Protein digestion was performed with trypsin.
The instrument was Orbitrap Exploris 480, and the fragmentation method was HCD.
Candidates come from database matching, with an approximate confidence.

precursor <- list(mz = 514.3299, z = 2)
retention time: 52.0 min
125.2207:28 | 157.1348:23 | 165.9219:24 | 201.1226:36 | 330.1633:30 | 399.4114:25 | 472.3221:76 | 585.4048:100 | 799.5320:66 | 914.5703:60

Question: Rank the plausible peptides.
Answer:
1) IDTLLALLR (99%)

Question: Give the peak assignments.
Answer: {"a2": 201.1226, "b3": 330.1633, "y4": 472.3221, "y5": 585.4048, "y7": 799.5320, "y8": 914.5703}

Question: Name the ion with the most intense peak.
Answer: What appears at m/z 585.4048 is y5, namely the last 5 residues (LALLR), charge 1+.

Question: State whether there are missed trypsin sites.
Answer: Zero missed sites.

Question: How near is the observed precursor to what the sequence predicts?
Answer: Theory gives m/z 514.3291; the error is then +1.5 ppm.